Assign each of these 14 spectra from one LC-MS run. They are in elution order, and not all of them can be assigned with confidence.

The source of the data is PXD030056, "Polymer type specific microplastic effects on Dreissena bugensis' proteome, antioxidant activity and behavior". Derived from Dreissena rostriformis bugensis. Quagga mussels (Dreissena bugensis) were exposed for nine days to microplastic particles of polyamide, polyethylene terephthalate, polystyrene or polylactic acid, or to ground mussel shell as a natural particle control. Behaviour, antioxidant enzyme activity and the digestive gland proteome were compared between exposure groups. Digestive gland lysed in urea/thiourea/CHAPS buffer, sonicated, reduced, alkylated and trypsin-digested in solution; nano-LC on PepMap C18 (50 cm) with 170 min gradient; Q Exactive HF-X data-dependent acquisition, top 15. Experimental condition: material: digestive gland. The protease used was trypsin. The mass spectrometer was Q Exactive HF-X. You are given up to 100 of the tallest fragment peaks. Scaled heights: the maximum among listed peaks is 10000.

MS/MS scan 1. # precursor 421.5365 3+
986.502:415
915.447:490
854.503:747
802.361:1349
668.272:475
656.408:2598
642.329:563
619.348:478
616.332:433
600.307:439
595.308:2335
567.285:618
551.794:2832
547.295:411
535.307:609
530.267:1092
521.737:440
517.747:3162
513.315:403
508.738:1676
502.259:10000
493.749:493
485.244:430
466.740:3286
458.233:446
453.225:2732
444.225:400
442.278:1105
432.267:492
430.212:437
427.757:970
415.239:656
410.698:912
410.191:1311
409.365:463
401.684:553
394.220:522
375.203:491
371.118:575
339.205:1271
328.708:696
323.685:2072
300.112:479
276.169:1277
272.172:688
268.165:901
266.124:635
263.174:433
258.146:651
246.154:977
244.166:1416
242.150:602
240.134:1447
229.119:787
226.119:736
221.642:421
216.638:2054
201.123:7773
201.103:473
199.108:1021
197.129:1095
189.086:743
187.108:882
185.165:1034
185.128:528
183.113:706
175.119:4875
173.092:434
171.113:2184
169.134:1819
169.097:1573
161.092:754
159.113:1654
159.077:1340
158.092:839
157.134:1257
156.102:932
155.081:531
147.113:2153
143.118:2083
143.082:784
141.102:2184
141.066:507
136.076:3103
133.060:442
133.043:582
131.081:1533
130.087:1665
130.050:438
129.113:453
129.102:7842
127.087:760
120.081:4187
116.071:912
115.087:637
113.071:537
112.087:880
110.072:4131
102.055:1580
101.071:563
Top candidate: DIEGSDVDTRR (confidence 85%)
Theoretical neutral mass: 1261.5899 Da
Mass error: -1.7 ppm
Observed mass: 1261.588 Da
Residues the ladder does not order: D1-I2, G4-D6, T9-R10
What each peak is: 175.119: y1; 432.267: y3; 216.638: y3(2+); 547.295: y4; 323.685: y5(2+); 453.225: y8(2+); 517.747: y9(2+); 229.119: b2; 158.092: y1-NH3; 415.239: y3-NH3; 530.267: y4-NH3; 444.225: y8-H2O(2+); 508.738: y9-H2O(2+); 201.123: a2; 102.055: imm. E; 112.087: imm. R-NH3; 129.113: imm. R

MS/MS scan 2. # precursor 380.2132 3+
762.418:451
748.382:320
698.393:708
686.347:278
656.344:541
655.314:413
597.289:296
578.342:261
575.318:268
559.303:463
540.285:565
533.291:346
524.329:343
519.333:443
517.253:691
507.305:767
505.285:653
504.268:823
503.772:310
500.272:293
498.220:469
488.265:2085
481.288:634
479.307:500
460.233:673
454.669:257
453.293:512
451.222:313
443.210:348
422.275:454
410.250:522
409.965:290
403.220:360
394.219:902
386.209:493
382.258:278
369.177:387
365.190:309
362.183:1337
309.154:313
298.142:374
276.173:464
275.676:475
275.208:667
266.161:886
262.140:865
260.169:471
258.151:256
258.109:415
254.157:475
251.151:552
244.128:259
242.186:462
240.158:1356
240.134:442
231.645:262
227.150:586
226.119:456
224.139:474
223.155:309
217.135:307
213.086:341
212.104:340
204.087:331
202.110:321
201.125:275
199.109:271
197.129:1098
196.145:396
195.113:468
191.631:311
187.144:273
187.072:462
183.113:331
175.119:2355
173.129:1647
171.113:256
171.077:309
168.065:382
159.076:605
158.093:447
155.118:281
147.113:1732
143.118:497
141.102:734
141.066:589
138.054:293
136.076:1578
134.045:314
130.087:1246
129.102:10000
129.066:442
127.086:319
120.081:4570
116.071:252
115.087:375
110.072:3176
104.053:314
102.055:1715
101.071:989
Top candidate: no reliable match
Observed mass: 1137.618 Da

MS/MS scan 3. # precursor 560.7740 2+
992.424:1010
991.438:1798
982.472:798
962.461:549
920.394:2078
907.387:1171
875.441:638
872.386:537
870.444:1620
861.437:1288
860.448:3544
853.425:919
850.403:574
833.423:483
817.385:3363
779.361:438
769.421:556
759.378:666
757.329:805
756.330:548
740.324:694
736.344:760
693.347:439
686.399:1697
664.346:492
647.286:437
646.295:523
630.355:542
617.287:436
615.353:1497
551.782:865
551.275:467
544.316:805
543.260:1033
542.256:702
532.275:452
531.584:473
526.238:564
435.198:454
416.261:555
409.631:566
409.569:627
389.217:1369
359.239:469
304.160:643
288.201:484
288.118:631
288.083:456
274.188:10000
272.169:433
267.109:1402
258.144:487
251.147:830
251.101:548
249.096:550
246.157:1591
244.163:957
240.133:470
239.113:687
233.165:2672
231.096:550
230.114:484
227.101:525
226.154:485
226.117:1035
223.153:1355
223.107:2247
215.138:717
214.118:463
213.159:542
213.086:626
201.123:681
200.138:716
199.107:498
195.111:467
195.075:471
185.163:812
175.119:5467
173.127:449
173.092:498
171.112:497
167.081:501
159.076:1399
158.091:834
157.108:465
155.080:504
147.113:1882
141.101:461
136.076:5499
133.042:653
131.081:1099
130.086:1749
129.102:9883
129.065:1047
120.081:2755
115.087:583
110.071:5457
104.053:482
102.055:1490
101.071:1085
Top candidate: no reliable match
Observed mass: 1119.533 Da

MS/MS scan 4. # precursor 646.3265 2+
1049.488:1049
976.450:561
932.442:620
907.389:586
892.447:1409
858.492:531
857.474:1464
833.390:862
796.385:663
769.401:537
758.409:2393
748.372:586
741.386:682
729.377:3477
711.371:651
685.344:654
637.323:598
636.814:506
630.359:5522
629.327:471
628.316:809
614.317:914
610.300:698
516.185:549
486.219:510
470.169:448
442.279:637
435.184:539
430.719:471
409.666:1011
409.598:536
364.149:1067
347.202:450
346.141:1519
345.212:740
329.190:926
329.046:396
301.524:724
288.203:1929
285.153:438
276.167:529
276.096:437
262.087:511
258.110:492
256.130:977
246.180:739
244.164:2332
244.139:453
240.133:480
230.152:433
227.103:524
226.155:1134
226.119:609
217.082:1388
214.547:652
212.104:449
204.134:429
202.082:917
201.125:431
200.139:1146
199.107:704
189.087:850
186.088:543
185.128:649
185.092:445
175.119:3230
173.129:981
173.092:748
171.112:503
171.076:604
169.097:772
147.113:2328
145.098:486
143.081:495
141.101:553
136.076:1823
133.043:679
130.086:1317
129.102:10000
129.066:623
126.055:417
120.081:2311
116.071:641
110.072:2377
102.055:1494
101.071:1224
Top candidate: unassigned
Observed mass: 1290.638 Da

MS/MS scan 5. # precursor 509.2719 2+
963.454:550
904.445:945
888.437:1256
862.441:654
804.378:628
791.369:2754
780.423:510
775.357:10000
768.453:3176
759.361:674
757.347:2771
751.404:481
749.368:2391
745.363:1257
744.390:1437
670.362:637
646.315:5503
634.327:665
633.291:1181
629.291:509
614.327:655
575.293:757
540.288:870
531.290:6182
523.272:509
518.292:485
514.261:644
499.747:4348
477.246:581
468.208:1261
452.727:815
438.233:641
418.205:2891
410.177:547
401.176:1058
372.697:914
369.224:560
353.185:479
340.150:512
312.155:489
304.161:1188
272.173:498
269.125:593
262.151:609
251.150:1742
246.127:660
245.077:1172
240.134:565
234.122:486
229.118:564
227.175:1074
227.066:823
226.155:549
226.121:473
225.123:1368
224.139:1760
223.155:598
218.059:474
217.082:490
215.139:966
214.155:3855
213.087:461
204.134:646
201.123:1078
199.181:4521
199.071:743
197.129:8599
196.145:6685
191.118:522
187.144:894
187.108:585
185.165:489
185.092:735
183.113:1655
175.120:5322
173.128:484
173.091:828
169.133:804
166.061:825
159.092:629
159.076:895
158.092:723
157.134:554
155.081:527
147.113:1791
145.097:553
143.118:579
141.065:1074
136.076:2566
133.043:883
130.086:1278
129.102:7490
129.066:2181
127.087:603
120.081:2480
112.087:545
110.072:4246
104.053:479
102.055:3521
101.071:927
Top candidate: ILSEHSFGK (confidence 40%) / IISEHSFGK (confidence 40%)
Mass alone cannot separate the I and L versions.
Observed mass: 1016.529 Da
What each peak is under the best match: 147.113: y1; 204.134: y2; 438.233: y4; 575.293: y5; 791.369: y7; 904.445: y8; 452.727: y8(2+); 227.175: b2; 129.102: y1-H2O; 130.086: y1-NH3; 187.108: y2-NH3; 199.181: a2; 102.055: imm. E; 110.072: imm. H; 120.081: imm. F

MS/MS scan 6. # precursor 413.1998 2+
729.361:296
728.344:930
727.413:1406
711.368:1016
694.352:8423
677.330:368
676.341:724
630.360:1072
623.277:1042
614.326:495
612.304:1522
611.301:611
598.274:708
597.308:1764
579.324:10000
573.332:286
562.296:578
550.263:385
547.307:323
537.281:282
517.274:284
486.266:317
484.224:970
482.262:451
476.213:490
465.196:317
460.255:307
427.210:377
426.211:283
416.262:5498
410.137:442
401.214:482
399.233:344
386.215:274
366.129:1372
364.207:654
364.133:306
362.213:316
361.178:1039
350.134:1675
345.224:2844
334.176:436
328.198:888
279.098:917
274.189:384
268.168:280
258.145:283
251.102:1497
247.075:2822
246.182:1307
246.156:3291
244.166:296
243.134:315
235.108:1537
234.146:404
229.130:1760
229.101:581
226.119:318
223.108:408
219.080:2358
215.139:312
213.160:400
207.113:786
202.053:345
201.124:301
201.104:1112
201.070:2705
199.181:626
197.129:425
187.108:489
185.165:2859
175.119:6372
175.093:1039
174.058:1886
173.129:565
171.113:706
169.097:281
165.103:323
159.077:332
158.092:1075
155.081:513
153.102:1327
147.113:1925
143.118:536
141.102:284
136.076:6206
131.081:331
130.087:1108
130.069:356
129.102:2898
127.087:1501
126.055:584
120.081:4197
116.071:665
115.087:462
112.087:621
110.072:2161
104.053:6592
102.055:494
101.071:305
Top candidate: MDYAVAR (confidence 95%)
Theoretical neutral mass: 824.3851 Da
Mass error: -0.0 ppm
Observed mass: 824.385 Da
Residues the ladder does not order: none
What each peak is: 175.119: y1; 246.156: y2; 345.224: y3; 416.262: y4; 579.324: y5; 694.352: y6; 247.075: b2; 410.137: b3; 158.092: y1-NH3; 229.130: y2-NH3; 328.198: y3-NH3; 399.233: y4-NH3; 562.296: y5-NH3; 676.341: y6-H2O; 677.330: y6-NH3; 219.080: a2; 143.118: int. AV-CO; 171.113: int. AV; 207.113: int. YA-CO; 235.108: int. YA; 251.102: int. DY-CO; 279.098: int. DY; 334.176: int. YAV; 350.134: int. DYA; 104.053: imm. M; 112.087: imm. R-NH3; 136.076: imm. Y

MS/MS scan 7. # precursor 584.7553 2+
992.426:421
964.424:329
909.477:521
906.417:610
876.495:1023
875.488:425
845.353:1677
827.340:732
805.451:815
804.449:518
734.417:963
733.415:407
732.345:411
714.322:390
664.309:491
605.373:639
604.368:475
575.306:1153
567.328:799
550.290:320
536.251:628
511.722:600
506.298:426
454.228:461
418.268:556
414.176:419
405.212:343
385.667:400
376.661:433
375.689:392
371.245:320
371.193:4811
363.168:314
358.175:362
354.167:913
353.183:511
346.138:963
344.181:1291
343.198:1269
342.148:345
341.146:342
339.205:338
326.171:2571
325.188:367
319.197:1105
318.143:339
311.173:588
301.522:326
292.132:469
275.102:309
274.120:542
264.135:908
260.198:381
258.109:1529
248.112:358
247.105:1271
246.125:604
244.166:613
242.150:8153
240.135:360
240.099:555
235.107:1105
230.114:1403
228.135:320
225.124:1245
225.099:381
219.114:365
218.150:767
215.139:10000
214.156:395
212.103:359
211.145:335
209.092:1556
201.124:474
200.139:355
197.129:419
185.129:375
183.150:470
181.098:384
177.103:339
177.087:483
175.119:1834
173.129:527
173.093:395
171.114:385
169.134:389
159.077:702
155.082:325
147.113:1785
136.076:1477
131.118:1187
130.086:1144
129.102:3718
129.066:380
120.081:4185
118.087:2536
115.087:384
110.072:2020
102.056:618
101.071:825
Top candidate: DFNQQMTER (confidence 55%)
Observed mass: 1167.496 Da
What each peak is: 175.119: y1; 405.212: y3; 536.251: y4; 664.309: y5; 906.417: y7; 235.107: a2; 101.071: imm. Q; 102.056: imm. E; 120.081: imm. F
Looks chimeric with: QYAAESVVTAK [z=2] - 147.113: y1; 218.150: y2; 292.132: b2; 319.197: y3; 363.168: b3; 418.268: y4; 604.368: y6; 733.415: y7; 804.449: y8; 875.488: y9

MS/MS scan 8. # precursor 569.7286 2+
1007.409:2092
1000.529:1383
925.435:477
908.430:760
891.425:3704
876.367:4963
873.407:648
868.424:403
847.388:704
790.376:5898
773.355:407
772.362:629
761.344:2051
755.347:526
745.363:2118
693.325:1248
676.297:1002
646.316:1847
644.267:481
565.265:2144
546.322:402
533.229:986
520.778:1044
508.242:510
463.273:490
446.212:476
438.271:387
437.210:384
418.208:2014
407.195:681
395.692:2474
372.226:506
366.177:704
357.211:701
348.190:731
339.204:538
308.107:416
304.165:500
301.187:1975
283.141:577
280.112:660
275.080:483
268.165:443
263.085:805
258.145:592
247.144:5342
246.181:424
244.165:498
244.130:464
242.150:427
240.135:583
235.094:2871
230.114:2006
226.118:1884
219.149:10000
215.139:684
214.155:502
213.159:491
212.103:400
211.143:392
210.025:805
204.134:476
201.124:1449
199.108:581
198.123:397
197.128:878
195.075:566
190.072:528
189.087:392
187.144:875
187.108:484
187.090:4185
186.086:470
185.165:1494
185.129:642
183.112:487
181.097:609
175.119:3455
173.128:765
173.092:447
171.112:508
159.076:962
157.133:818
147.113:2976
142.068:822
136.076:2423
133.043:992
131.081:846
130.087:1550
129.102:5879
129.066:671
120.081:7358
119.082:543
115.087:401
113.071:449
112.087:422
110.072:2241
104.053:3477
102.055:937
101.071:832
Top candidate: unknown
Observed mass: 1137.443 Da
Part of the spectrum fits: FVTPQGTMEK [z=2] - 147.113: y1; 247.144: b2; 348.190: b3; 407.195: y3; 508.242: y4; 565.265: y5; 693.325: y6; 790.376: y7; 891.425: y8

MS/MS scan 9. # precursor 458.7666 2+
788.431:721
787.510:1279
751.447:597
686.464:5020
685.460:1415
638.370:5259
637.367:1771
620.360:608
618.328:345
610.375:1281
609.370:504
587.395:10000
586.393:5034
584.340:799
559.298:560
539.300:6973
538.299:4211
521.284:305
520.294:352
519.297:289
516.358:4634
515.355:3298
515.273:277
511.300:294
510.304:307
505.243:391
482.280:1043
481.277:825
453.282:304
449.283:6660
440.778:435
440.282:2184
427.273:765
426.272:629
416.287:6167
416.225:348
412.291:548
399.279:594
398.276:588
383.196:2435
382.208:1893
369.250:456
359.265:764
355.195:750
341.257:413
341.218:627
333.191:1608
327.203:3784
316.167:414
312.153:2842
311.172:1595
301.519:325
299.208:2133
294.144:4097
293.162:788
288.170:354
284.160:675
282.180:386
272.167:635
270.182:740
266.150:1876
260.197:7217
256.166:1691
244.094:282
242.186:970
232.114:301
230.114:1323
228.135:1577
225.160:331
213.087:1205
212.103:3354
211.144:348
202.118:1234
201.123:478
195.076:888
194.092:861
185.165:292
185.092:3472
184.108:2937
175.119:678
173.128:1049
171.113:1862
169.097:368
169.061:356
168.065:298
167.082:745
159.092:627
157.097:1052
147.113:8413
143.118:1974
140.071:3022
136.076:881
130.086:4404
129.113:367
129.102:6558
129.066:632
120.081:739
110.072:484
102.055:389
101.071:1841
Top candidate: KGIIGDWK (confidence 65%)
Observed mass: 915.519 Da
What each peak is: 147.113: y1; 333.191: y2; 505.243: y4; 618.328: y5; 788.431: y7; 299.208: b3; 412.291: b4; 584.340: b6; 129.102: y1-H2O; 130.086: y1-NH3; 316.167: y2-NH3; 169.097: b2-NH3; 282.180: b3-NH3; 284.160: b6-NH3(2+); 159.092: imm. W

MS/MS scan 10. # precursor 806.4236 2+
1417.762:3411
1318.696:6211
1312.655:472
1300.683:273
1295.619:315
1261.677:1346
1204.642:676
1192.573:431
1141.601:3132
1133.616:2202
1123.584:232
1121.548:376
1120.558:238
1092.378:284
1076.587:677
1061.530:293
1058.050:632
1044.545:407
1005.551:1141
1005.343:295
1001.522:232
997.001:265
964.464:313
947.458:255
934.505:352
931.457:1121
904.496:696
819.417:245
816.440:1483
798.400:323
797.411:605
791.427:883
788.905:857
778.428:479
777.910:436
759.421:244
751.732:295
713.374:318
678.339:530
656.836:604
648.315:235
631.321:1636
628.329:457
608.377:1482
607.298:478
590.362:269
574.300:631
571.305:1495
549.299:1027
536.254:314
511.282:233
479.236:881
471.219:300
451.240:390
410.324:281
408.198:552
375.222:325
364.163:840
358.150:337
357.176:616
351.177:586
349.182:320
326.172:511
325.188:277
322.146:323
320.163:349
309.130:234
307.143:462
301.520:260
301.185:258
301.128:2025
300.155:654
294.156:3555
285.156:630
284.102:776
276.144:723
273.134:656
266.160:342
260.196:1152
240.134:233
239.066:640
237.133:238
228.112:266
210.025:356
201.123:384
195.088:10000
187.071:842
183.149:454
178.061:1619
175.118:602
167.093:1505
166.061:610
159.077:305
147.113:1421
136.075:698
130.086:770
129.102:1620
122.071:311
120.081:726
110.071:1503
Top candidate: no reliable match
Observed mass: 1610.833 Da

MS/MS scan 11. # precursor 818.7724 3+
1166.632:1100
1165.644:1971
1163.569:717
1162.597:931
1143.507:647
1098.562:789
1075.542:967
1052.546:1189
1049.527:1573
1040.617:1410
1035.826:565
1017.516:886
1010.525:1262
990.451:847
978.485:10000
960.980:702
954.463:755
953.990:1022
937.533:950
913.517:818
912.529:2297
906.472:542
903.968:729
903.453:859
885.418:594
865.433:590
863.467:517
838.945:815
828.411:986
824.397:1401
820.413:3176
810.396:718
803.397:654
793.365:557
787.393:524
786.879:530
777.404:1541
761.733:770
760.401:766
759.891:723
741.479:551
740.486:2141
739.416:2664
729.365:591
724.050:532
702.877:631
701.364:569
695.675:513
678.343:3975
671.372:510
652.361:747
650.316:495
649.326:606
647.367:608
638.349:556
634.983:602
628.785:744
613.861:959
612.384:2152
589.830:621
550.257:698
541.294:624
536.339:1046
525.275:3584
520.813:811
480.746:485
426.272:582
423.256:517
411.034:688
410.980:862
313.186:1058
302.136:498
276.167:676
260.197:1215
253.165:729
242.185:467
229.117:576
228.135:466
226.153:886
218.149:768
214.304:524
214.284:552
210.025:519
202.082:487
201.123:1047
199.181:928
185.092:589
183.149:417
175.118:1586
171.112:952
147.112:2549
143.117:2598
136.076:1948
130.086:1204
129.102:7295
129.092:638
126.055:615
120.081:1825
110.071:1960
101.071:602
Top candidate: unknown
Observed mass: 2453.295 Da

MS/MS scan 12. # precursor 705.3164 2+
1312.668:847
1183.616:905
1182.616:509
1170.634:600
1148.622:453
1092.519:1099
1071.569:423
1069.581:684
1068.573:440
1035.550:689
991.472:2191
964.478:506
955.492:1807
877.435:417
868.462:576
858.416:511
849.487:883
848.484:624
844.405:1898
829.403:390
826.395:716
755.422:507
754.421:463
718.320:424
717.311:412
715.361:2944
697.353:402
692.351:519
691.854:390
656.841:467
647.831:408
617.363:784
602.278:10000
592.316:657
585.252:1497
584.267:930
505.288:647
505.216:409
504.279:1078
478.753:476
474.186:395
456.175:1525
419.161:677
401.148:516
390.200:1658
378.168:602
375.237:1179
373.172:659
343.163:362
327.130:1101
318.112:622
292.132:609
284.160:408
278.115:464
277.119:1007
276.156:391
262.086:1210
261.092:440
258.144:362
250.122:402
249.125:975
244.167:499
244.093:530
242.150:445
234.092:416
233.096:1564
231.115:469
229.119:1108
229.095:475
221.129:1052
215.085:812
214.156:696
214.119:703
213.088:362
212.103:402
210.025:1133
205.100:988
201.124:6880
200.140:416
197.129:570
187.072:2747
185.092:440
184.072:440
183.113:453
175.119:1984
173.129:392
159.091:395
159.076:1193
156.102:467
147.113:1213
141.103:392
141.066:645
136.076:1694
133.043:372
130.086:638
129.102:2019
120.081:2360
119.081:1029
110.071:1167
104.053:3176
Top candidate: no peptide assigned
Observed mass: 1408.618 Da

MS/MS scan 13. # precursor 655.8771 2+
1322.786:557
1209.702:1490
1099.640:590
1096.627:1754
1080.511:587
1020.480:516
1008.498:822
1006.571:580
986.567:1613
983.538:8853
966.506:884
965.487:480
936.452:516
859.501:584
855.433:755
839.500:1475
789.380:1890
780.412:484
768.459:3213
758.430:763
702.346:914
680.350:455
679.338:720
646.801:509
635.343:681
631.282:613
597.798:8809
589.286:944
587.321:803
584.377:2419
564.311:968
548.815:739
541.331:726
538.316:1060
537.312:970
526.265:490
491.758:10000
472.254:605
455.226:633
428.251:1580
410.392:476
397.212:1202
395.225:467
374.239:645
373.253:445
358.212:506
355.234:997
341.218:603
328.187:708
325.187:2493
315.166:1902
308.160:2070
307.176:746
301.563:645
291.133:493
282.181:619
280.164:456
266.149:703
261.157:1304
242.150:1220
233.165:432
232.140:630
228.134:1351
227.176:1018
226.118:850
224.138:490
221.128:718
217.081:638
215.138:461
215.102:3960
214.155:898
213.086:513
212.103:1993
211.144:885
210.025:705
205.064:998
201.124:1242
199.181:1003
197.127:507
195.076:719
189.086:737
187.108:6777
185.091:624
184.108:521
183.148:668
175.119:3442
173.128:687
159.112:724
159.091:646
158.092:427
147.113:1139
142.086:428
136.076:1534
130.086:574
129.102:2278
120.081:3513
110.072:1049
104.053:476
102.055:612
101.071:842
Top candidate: unassigned
Observed mass: 1309.740 Da

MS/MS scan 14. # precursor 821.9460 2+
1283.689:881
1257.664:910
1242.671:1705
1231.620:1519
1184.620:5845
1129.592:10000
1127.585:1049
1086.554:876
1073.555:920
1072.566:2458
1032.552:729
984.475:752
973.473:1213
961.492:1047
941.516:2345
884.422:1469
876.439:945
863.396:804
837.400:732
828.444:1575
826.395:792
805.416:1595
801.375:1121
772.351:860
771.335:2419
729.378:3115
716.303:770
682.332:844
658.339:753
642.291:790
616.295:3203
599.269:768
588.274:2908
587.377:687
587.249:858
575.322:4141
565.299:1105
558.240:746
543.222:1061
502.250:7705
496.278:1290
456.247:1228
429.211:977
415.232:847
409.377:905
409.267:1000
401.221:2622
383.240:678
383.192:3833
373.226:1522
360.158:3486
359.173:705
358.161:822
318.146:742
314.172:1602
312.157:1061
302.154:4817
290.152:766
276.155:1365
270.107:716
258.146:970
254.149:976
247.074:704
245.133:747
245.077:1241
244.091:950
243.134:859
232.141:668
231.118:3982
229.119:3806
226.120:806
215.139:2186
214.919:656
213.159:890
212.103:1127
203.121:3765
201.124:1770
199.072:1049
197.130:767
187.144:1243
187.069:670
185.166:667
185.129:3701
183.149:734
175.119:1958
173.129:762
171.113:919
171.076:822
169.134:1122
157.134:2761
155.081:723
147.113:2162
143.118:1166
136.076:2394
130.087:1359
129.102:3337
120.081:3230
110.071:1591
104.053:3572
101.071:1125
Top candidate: MVAVLGPVATEPSMIK (confidence 98%)
Theoretical neutral mass: 1641.8834 Da
Mass error: -3.6 ppm
Observed mass: 1641.877 Da
Residues the ladder does not order: M1-V2, P7-V8, T10-E11, P12-I15
What each peak is: 147.113: y1; 575.322: y5; 805.416: y7; 876.439: y8; 1072.566: y10; 1129.592: y11; 565.299: y11(2+); 1242.671: y12; 231.118: b2; 302.154: b3; 401.221: b4; 129.102: y1-H2O; 130.087: y1-NH3; 373.226: y3-H2O; 203.121: a2; 254.149: int. GPV; 104.053: imm. M